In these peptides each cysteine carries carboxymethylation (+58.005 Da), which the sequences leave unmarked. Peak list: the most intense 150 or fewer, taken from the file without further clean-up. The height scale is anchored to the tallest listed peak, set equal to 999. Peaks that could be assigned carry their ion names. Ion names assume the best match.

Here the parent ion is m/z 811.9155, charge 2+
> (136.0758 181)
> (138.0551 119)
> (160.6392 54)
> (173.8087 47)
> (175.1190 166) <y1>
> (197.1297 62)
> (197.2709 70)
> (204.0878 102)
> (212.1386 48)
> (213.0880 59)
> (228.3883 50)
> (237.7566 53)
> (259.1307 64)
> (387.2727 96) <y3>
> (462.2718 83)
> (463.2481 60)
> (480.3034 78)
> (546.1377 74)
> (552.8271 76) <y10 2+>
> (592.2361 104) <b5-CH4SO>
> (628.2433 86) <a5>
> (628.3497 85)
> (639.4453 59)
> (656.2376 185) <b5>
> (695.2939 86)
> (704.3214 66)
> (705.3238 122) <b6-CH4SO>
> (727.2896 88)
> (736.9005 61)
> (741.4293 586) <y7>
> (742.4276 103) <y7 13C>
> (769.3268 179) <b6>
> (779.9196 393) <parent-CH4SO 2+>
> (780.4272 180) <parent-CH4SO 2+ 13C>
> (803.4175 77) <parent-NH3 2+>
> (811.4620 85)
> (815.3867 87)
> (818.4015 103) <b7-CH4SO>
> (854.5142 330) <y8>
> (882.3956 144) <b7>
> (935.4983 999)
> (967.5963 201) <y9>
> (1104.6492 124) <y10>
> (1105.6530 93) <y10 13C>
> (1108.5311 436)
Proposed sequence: [Acetyl]-M[Oxidation]EEAHLLPAADVLR
Match probability: 0.90
Share of listed intensity explained: 51%
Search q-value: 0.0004
Order not shown by the fragments: M1-A4, P8-D11, V12-L13

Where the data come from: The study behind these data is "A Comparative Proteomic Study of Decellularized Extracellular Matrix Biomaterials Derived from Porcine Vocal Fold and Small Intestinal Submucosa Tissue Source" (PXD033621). Origin (species): Sus scrofa. Recorded for this sample: material: vocal fold; treatment: decellularized. Protease used: trypsin. The instrument used was Orbitrap Fusion.